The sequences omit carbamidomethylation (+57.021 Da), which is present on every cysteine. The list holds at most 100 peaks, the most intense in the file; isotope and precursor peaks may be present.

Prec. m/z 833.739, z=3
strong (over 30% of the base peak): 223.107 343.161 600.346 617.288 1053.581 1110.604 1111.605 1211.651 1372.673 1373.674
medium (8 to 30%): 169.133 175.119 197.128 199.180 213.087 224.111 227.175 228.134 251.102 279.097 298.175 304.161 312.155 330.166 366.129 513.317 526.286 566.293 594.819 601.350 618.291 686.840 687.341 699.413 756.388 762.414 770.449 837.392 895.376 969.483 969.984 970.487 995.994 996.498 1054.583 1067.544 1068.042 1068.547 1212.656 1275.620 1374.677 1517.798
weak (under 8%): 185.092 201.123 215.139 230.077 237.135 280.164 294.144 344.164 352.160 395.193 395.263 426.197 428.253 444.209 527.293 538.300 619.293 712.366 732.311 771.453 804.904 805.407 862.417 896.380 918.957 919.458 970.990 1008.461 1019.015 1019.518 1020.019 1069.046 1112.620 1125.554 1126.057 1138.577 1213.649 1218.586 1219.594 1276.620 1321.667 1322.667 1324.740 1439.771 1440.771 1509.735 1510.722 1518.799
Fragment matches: 175.119 [y1], 304.161 [y2], 617.288 [y5], 732.311 [y6], 895.376 [y7], 1008.461 [y8], 1275.620 [y11], 1372.673 [y12], 686.840 [y12++], 1509.735 [y13], 804.904 [y14++], 862.417 [y15++], 918.957 [y16++], 969.483 [y17++], 1019.015 [y18++], 1067.544 [y19++], 251.102 [b2], 366.129 [b3], 223.107 [a2], 280.164 [int(PVT-H2O)], 298.175 [int(PVT)], 312.155 [int(DPV)], 330.166 [int(TID)], 352.160 [int(DVH)], 526.286 [int(PVTID)], 224.111 [a2 isotope], 527.293 [int(PVTID) isotope], 618.291 [y5 isotope], 619.293 [y5 2nd isotope], 687.341 [y12++ isotope], 805.407 [y14++ isotope], 896.380 [y7 isotope], 919.458 [y16++ isotope], 969.984 [y17++ isotope], 970.487 [y17++ 2nd isotope], 970.990 [y17++ 3rd isotope], 1019.518 [y18++ isotope], 1020.019 [y18++ 2nd isotope], 1068.042 [y19++ isotope], 1068.547 [y19++ 2nd isotope], 1069.046 [y19++ 3rd isotope], 1276.620 [y11 isotope], 1373.674 [y12 isotope], 1374.677 [y12 2nd isotope]
Best candidate: SYDPVTIDVHPGPLLYDPSEER
Confidence: 99%
Other possibilities: nothing close
Modified residues: none
Theoretical neutral mass: 2498.1965 Da
Taxon: Ruegeria pomeroyi

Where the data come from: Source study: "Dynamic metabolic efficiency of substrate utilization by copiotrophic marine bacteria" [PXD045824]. Species in the dataset: Alteromonas macleodii and Ruegeria pomeroyi DSS-3. Sample conditions: strain: DSS-3; material: cells; medium: acetate. Cleaved with trypsin. Recorded on Orbitrap Fusion.